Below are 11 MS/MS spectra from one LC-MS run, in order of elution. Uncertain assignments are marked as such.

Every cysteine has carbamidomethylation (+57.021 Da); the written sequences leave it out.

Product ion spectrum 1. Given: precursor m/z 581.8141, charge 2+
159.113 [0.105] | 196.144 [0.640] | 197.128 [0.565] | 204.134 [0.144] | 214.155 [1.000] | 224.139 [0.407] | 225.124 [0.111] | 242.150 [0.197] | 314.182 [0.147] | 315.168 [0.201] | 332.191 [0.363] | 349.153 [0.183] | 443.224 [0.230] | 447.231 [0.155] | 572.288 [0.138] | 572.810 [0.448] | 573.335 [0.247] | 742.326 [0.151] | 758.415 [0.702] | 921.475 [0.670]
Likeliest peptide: QIYGQLQQGK
Reliability: very high, 99%
Elemental formula: C51H83N15O16 | Intensity explained: 74% | Source protein: Cytochrome c-type biogenesis protein CcmH (ccmH, Q9I3N0) | Residues: 67-76 | Organism: Pseudomonas aeruginosa
Peak annotations: y2 at 204.134 | y3 at 332.191 | y5 at 573.335 | y7 at 758.415 | y8 at 921.475 | b2 at 242.150 | y3-18 at 314.182 | y3-17 at 315.168 | y4-17 at 443.224 | b2-18 at 224.139 | b2-17 at 225.124 | b5-18 at 572.288 | a2 at 214.155 | precursor-18^2 at 572.810

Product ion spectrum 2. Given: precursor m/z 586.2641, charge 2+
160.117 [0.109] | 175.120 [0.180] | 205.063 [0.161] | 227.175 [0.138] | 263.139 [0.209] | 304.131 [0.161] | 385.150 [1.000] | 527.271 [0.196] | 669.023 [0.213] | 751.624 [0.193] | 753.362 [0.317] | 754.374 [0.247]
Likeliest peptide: M[Oxidation]GVDPEHGWK
Reliability: high, 90%
Elemental formula: C51H74N14O16S | Intensity explained: 27% | Source protein: DNA topoisomerase 1 (topA, Q9HZJ5) | Residues: 76-85 | Organism: Pseudomonas aeruginosa
Peak annotations: y4 at 527.271 | y6 at 753.362 | b2 at 205.063 | b3 at 304.131

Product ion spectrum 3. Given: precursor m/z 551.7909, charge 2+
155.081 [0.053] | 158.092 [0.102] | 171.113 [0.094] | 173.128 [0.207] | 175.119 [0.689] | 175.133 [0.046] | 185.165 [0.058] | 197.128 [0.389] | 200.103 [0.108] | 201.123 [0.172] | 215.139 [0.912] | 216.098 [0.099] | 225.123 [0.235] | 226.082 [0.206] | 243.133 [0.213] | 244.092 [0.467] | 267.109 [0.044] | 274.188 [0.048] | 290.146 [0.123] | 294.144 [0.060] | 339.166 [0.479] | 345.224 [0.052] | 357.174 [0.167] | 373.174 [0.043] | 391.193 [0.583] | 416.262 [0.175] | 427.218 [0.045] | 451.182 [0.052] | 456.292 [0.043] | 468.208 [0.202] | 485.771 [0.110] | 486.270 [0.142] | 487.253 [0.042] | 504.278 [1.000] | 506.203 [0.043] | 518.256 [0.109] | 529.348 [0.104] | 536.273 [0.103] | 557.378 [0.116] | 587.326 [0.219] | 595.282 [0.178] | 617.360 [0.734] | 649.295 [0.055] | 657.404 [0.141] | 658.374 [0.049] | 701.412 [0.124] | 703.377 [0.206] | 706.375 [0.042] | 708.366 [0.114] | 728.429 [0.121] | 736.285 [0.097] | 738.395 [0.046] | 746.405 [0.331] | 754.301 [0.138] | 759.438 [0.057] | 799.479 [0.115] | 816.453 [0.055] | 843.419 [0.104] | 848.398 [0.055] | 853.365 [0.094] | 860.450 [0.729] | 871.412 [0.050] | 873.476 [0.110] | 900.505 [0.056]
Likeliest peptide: ELNELLTDR
Reliability: very high, 99%
Elemental formula: C46H79N13O18 | Intensity explained: 63% | Source protein: Lipoprotein (PA0955, Q9I503) | Residues: 184-192 | Organism: Pseudomonas aeruginosa
Peak annotations: y1 at 175.119 | y2 at 290.146 | y3 at 391.193 | y4 at 504.278 | y5 at 617.360 | y6 at 746.405 | y7 at 860.450 | b2 at 243.133 | b3 at 357.174 | y1-17 at 158.092 | y4-18 at 486.270 | y4-17 at 487.253 | y7-17 at 843.419 | b2-18 at 225.123 | b3-18 at 339.166 | b4-18 at 468.208 | a2 at 215.139 | internal NE-28 at 216.098 | internal NE-18 at 226.082 | internal NE at 244.092

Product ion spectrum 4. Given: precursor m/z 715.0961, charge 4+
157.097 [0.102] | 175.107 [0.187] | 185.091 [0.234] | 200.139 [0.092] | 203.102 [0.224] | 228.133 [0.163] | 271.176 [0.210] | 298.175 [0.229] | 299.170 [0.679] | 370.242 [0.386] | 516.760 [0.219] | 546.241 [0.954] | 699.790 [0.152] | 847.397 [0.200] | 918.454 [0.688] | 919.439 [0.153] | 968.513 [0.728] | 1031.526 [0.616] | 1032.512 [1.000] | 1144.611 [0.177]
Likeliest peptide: TTLNGEGLQHEDGHSHLLASTIPNCR
Reliability: high, 90%
Elemental formula: C118H189N39O42S | Intensity explained: 50% | Source protein: Pyruvate dehydrogenase E1 component (aceE, Q59637) | Residues: 625-650 | Organism: Pseudomonas aeruginosa
Peak annotations: y4 at 546.241 | y9 at 1031.526 | y10 at 1144.611 | y25^3 at 919.439 | b2 at 203.102 | b2-18 at 185.091 | b3-18 at 298.175 | a2 at 175.107 | internal LN-28 at 200.139 | internal LN at 228.133 | internal GLQ at 299.170

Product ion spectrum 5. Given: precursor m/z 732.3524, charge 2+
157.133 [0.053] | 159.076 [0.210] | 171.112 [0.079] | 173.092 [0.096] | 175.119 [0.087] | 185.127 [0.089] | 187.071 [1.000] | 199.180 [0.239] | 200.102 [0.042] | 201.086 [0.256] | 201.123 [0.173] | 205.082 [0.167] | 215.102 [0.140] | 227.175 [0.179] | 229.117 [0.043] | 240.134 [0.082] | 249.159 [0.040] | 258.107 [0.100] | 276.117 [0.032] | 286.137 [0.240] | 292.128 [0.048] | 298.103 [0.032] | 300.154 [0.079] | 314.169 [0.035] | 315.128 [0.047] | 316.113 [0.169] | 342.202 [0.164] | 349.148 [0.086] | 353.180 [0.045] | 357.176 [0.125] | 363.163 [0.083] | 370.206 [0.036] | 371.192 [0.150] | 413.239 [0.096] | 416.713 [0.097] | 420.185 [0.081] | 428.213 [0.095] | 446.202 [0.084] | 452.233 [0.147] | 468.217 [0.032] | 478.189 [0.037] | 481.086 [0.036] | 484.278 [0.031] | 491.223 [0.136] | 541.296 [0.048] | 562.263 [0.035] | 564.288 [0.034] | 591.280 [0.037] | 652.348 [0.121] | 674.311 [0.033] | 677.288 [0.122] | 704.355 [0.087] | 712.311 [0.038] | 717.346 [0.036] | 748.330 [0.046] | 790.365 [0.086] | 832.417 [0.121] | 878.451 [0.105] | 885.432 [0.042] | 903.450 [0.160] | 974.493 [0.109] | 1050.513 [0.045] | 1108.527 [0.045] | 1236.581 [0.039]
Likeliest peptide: LLDAAGYQAAVDAEG
Reliability: very high, 99%
Elemental formula: C63H98N16O24 | Intensity explained: 57% | Source protein: Glycine cleavage system H protein 2 (gcvH2, Q9HTX6) | Residues: 115-129 | Organism: Pseudomonas aeruginosa
Peak annotations: y2 at 205.082 | y3 at 276.117 | b2 at 227.175 | b3 at 342.202 | b4 at 413.239 | b5 at 484.278 | b6 at 541.296 | b7 at 704.355 | b8 at 832.417 | b9 at 903.450 | b10 at 974.493 | y2-18 at 187.071 | y3-18 at 258.107 | b9-18 at 885.432 | a2 at 199.180 | internal AAG at 200.102 | internal AVD at 286.137 | internal AGY at 292.128 | internal DAE-18 at 298.103 | internal LDA at 300.154 | internal DAAG at 315.128 | internal DAE at 316.113 | internal GYQ at 349.148 | internal AAVD at 357.176 | internal YQA at 363.163 | internal QAAV at 370.206 | internal LDAA at 371.192 | internal AGYQ at 420.185

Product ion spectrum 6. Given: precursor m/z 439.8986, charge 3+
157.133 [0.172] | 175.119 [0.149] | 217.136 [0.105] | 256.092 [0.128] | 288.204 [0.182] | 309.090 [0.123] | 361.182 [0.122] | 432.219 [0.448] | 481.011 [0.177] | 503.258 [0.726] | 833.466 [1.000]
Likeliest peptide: MLDSALALAAARD
Reliability: high, 90%
Elemental formula: C55H96N16O19S | Intensity explained: 42% | Source protein: Glyceraldehyde-3-phosphate dehydrogenase (gap, P27726) | Residues: 322-334 | Organism: Pseudomonas aeruginosa
Peak annotations: y3 at 361.182 | y4 at 432.219 | y5 at 503.258 | a2 at 217.136

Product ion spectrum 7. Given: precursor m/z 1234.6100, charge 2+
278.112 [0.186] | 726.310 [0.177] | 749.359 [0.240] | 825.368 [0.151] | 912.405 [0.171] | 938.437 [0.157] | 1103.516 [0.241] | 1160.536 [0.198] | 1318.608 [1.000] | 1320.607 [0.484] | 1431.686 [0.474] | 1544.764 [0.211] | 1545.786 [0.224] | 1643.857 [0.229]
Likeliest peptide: AVYNYDVVILGTGPAGEGAAMNASK
Reliability: high, 90%
Elemental formula: C108H170N28O36S | Intensity explained: 75% | Source protein: Soluble pyridine nucleotide transhydrogenase (sthA, P57112) | Residues: 2-26 | Organism: Pseudomonas aeruginosa
Peak annotations: y8 at 749.359 | y12 at 1103.516 | y13 at 1160.536 | y15 at 1318.608 | y16 at 1431.686 | y17 at 1544.764 | y18 at 1643.857 | b6 at 726.310 | b7 at 825.368 | internal YN at 278.112

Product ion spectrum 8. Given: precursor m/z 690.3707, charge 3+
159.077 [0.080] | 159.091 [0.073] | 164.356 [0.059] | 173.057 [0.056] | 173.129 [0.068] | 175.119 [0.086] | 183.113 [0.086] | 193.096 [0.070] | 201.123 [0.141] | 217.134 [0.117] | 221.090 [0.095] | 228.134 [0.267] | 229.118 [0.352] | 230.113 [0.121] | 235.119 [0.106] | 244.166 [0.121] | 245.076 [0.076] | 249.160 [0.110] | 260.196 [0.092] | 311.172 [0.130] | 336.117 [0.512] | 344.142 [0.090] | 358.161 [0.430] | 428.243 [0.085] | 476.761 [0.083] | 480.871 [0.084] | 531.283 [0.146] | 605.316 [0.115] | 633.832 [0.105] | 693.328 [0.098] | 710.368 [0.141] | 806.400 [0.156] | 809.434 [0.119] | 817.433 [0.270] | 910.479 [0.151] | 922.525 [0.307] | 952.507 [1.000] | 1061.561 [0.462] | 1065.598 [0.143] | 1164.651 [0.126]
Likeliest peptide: GDYLGATVQVIPHITDEIK
Reliability: high, 90%
Elemental formula: C93H149N23O30 | Intensity explained: 39% | Source protein: CTP synthase (pyrG, Q9HXZ4) | Residues: 105-123 | Organism: Pseudomonas aeruginosa
Peak annotations: y2 at 260.196 | y5 at 605.316 | y8 at 952.507 | y8^2 at 476.761 | y9 at 1065.598 | y10 at 1164.651 | b2 at 173.057 | b3 at 336.117 | internal GAT at 230.113 | internal DEI at 358.161

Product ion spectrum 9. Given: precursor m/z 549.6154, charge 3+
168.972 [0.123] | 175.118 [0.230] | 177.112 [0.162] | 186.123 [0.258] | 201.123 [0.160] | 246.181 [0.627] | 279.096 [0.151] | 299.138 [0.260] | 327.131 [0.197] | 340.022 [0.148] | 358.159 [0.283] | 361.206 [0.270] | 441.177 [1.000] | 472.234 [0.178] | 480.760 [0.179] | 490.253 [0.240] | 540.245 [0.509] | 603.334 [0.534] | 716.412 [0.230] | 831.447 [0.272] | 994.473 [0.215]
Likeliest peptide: YYNVIYDIIEDVK
Reliability: very high, 99%
Elemental formula: C78H115N15O24 | Intensity explained: 76% | Source protein: Translation initiation factor IF-2 (infB, Q9HV55) | Residues: 718-730 | Organism: Pseudomonas aeruginosa
Peak annotations: y2 at 246.181 | y3 at 361.206 | y4 at 490.253 | y5 at 603.334 | y6 at 716.412 | y7 at 831.447 | b2 at 327.131 | b3 at 441.177 | b4 at 540.245 | y4-18 at 472.234 | a2 at 299.138 | internal YD at 279.096 | internal IED at 358.159

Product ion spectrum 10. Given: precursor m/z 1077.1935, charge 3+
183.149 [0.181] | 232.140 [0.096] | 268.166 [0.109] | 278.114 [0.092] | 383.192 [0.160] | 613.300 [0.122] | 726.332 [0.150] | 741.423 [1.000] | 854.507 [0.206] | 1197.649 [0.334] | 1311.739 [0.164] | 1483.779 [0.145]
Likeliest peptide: AGQDGAIGQYGADDAFPIGDIDDILPGLIEGR
Reliability: low, 60%
Peak annotations: y2 at 232.140 | y7 at 741.423 | y8 at 854.507 | y11 at 1197.649 | b7 at 613.300 | internal PIG at 268.166 | internal PIGD at 383.192

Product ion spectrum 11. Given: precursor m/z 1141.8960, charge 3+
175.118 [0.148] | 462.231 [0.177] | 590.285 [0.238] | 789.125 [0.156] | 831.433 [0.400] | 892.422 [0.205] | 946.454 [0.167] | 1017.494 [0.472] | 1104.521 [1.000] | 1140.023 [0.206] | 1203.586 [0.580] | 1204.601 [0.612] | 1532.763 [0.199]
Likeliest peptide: SVINAEMFSPAAAVDAGFLDTLVSADQLQESAR
Reliability: high, 90%
Elemental formula: C148H235N39O52S | Intensity explained: 79% | Source protein: Probable enoyl-CoA hydratase/isomerase (PA1748, Q9I2Y9) | Residues: 156-188 | Organism: Pseudomonas aeruginosa
Peak annotations: y1 at 175.118 | y4 at 462.231 | y5 at 590.285 | y7 at 831.433 | y8 at 946.454 | y9 at 1017.494 | y10 at 1104.521 | y11 at 1203.586 | y14 at 1532.763 | b8 at 892.422

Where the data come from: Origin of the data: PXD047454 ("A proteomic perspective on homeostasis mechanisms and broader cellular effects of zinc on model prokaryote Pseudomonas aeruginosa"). Material from Pseudomonas aeruginosa PAO1 was analysed. Recorded for this sample: material: cells; medium: M9 minimal medium; time: 16 h (mid-log phase). Proteins were subjected to digestion with trypsin. The mass spectrometer used for acquisition was Q Exactive.